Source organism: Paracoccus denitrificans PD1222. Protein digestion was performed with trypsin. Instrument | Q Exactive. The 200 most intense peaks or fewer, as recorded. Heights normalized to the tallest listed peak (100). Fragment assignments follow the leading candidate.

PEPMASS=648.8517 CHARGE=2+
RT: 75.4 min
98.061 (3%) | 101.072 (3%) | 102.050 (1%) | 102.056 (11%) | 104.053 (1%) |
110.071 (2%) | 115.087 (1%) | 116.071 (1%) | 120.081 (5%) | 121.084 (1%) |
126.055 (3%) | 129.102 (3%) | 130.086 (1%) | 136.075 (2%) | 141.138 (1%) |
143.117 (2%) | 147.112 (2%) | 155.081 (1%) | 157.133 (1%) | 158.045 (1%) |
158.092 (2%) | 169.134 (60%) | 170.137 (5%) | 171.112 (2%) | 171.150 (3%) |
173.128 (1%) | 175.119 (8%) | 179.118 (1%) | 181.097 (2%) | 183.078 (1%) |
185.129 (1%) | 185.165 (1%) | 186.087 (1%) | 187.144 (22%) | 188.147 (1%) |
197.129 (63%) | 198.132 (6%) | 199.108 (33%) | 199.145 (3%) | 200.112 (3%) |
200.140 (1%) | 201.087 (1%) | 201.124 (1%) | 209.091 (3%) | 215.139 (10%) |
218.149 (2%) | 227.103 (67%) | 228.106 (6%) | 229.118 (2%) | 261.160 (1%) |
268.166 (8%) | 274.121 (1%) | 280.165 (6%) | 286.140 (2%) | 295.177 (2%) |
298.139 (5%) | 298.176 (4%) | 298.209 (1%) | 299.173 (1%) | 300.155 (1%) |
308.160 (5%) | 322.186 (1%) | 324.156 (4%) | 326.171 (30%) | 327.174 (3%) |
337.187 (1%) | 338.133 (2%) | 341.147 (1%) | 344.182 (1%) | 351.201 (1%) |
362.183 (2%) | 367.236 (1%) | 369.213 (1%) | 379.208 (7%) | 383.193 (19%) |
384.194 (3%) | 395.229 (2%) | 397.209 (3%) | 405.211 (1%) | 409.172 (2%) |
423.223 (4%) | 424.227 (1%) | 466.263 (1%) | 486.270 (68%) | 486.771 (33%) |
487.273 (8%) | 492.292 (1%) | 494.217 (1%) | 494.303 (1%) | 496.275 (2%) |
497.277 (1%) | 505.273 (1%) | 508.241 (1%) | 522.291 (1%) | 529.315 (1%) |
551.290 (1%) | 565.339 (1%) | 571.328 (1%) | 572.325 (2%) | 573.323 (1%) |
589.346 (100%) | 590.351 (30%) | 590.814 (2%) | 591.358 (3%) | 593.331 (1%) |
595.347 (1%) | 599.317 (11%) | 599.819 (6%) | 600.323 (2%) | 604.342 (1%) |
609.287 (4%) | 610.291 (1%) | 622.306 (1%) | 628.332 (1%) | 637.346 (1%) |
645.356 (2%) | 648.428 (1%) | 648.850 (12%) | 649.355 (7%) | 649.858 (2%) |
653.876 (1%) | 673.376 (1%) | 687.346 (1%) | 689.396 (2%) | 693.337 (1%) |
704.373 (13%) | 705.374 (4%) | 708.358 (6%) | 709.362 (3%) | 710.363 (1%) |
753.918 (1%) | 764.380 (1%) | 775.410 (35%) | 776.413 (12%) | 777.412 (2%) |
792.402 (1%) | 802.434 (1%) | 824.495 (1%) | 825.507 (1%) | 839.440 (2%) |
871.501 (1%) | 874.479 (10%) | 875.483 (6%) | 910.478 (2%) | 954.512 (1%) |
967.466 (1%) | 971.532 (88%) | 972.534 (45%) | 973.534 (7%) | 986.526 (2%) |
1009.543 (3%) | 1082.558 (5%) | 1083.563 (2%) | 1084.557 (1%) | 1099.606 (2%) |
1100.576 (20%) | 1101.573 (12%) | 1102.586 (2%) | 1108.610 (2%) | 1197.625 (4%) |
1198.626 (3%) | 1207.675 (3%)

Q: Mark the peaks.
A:
ion	m/z
y1	175.119
y2	322.186
y3	379.208
y4	492.292
y5	589.346
y6	704.373
y7	775.410
y8	874.479
y9	971.532
y9++	486.270
y10	1100.576
y11	1197.625
y11++	599.317
b2	197.129
b3	326.171
b4	423.223
b5	522.291
b6	593.331
b7	708.358
y1-NH3	158.092
y3-NH3	362.183
y5-NH3	572.325
y6-NH3	687.346
y9-NH3	954.512
y10-H2O	1082.558
b2-H2O	179.118
b3-H2O	308.160
b4-H2O	405.211
a2	169.134
a3	298.176
a4	395.229
a6	565.339
precursor++	648.850
internal VA-CO	143.117
internal VA	171.112
internal PE-CO	199.108
internal PE-H2O	209.091
internal PE	227.103
internal PVA	268.166
internal VAD	286.140
internal PEP	324.156
internal PVAD	383.193
internal EPVA	397.209
internal PEPVAD	609.287
E immonium	102.056
F immonium	120.081
F immonium isotope	121.084
a2 isotope	170.137
b2 isotope	198.132
internal PE-CO isotope	200.112
internal PE isotope	228.106
b3 isotope	327.174
internal PVAD isotope	384.194
b4 isotope	424.227
y9++ isotope	486.771
y9++ 2nd isotope	487.273
y5-NH3 isotope	573.323
y5 isotope	590.351
y5 2nd isotope	591.358
y11++ isotope	599.819
y11++ 2nd isotope	600.323
internal PEPVAD isotope	610.291
precursor++ isotope	649.355
precursor++ 2nd isotope	649.858
y6 isotope	705.374
b7 isotope	709.362
b7 2nd isotope	710.363
y7 isotope	776.413
y7 2nd isotope	777.412
y8 isotope	875.483
y9 isotope	972.534
y9 2nd isotope	973.534
y10-H2O isotope	1083.563
y10 isotope	1101.573
y10 2nd isotope	1102.586
y11 isotope	1198.626

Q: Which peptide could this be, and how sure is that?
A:
1) VPEPVADPLGFR: 0.99
Another precursor seems to contribute: TLEPEAVVVVAGHGAEAVAK, charge 3, m/z 649.69; its peaks: y1 147.112, b2 215.139, y2 218.149, b3 344.182, y7 645.356, y9 839.440, y10 910.478, y11 1009.543, y12 1108.610, y13 1207.675